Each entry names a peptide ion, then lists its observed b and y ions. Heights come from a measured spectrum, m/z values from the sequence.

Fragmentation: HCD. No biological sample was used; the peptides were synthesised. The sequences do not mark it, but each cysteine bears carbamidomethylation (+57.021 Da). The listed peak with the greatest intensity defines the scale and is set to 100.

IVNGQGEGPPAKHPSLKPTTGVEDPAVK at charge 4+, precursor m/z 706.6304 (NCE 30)
147.113, 14 "y1"
213.160, 41 "b2"
246.181, 14 "y2"
317.218, 3 "y3"
327.203, 8 "b3"
384.224, 3 "b4"
414.271, 100 "y4"
529.298, 4 "y5"
557.293, 13 "y11++"
621.340, 4 "y12++"
643.336, 5 "b13++"
658.341, 6 "y6"
690.385, 8 "y20+++"
769.925, 18 "y15++"
771.413, 18 "y23+++"
814.099, 3 "y24+++"
814.430, 16 "y8"
833.106, 9 "y25+++"
838.454, 8 "y16++"
860.114, 4 "b26+++"
871.121, 16 "y26+++"
904.494, 7 "b18++"
915.478, 10 "y9"
986.547, 6 "y19++"
1016.526, 5 "y10"
1035.073, 6 "y20++"
1063.584, 5 "y21++"
1113.579, 29 "y11"
1156.616, 7 "y23++"

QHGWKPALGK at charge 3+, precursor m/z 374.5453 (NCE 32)
147.113, 33 "y1"
204.134, 91 "y2"
243.158, 74 "y5++"
266.125, 15 "b2"
307.205, 3 "y6++"
317.218, 73 "y3"
323.146, 19 "b3"
388.255, 69 "y4"
428.756, 4 "y8++"
485.308, 100 "y5"
488.262, 2 "b9++"
497.285, 5 "y9++"
509.226, 6 "b4"
613.403, 13 "y6"

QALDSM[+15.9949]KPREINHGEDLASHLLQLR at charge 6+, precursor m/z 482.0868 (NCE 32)
175.119, 23 "y1"
288.203, 17 "y2"
321.719, 3 "y5++"
390.248, 26 "y6++"
416.262, 39 "y3"
428.214, 6 "b4"
433.764, 17 "y7++"
467.238, 5 "b12+++"
469.283, 17 "y8++"
496.935, 5 "y13+++"
525.825, 12 "y9++"
529.346, 100 "y4"
583.338, 23 "y10++"
642.430, 60 "y5"
647.859, 7 "y11++"
676.370, 16 "y12++"
700.043, 12 "y18+++"
744.900, 4 "y13++"
779.489, 9 "y6"
866.521, 10 "y7"
937.558, 6 "y8"

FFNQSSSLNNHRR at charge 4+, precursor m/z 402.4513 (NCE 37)
175.119, 94 "y1"
234.643, 7 "y3++"
291.665, 6 "y4++"
295.144, 59 "b2"
348.686, 39 "y5++"
405.228, 44 "y6++"
409.187, 42 "b3"
448.744, 100 "y7++"
492.260, 85 "y8++"
535.776, 30 "y9++"
537.246, 8 "b4"

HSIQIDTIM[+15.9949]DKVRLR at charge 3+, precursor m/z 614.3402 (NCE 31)
175.119, 29 "y1"
225.098, 90 "b2"
288.203, 7 "y2"
290.166, 9 "b5++"
336.237, 40 "y5++"
338.182, 16 "b3"
393.751, 3 "y6++"
466.241, 9 "b4"
574.334, 38 "y9++"
579.325, 5 "b5"
631.848, 13 "y10++"
671.468, 12 "y5"
688.390, 20 "y11++"
694.352, 10 "b6"
752.419, 34 "y12++"
795.400, 6 "b7"
808.961, 87 "y13++"
852.477, 100 "y14++"

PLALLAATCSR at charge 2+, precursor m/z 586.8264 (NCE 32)
175.119, 9 "y1"
211.144, 59 "b2"
282.181, 100 "b3"
395.265, 48 "b4"
422.182, 5 "y3"
508.349, 12 "b5"
523.229, 18 "y4"
579.386, 6 "b6"
594.266, 42 "y5"
665.304, 96 "y6"
778.388, 83 "y7"
891.472, 51 "y8"
962.509, 85 "y9"
1075.593, 21 "y10"

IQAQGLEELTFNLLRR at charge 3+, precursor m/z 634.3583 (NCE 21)
175.119, 1 "y1"
242.150, 31 "b2"
313.187, 6 "b3"
441.246, 1 "b4"
581.341, 1 "y9++"
645.862, 2 "y10++"
702.404, 2 "y11++"
730.915, 13 "y12++"
794.944, 14 "y13++"
830.462, 100 "y14++"
894.492, 9 "y15++"

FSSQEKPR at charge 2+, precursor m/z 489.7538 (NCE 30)
175.119, 22 "y1"
272.172, 53 "y2"
372.704, 60 "y6++"
400.267, 26 "y3"
416.220, 85 "y7++"
529.309, 58 "y4"
657.368, 18 "y5"
744.400, 100 "y6"
831.432, 56 "y7"

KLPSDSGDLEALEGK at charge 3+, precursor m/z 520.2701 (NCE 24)
147.113, 2 "y1"
204.134, 25 "y2"
223.634, 2 "y4++"
242.186, 21 "b2"
259.153, 4 "y5++"
271.153, 1 "b5++"
314.669, 4 "b6++"
323.674, 2 "y6++"
333.177, 20 "y3"
339.239, 2 "b3"
343.179, 1 "b7++"
380.216, 17 "y7++"
400.693, 10 "b8++"
426.271, 2 "b4"
437.729, 2 "y8++"
446.261, 32 "y4"
457.235, 9 "b9++"
466.240, 1 "y9++"
509.756, 2 "y10++"
517.298, 100 "y5"
521.756, 14 "b10++"
541.298, 9 "b5"
557.275, 8 "b11++"
610.786, 1 "y12++"
613.817, 1 "b12++"
628.330, 16 "b6"
646.341, 80 "y6"
659.312, 13 "y13++"
678.338, 1 "b13++"
685.352, 6 "b7"
706.849, 1 "b14++"
715.854, 1 "y14++"
759.425, 14 "y7"
800.378, 75 "b8"
874.452, 5 "y8"
913.463, 22 "b9"
931.473, 3 "y9"
1018.505, 1 "y10"
1042.505, 5 "b10"
1113.542, 4 "b11"
1133.532, 1 "y11"
1220.564, 1 "y12"
1226.626, 1 "b12"

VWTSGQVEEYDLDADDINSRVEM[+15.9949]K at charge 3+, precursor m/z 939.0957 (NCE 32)
147.113, 6 "y1"
286.155, 100 "b2"
294.148, 27 "y2"
383.200, 2 "y6++"
387.203, 17 "b3"
423.191, 6 "y3"
440.221, 2 "y7++"
474.235, 4 "b4"
496.763, 4 "y8++"
522.259, 6 "y4"
531.256, 2 "b5"
554.277, 9 "y9++"
647.309, 8 "y11++"
659.315, 9 "b6"
678.360, 4 "y5"
704.822, 9 "y12++"
758.383, 4 "b7"
761.364, 18 "y13++"
765.392, 10 "y6"
818.878, 11 "y14++"
879.435, 27 "y7"
900.409, 20 "y15++"
964.931, 18 "y16++"
992.519, 27 "y8"
1029.452, 28 "y17++"
1078.986, 21 "y18++"
1107.546, 28 "y9"
1143.016, 3 "y19++"
1171.526, 9 "y20++"
1215.042, 20 "y21++"
1222.573, 22 "y10"
1261.570, 4 "b22++"
1265.566, 23 "y22++"
1293.610, 32 "y11"
1408.637, 31 "y12"
1521.721, 18 "y13"
1636.748, 16 "y14"
1799.812, 10 "y15"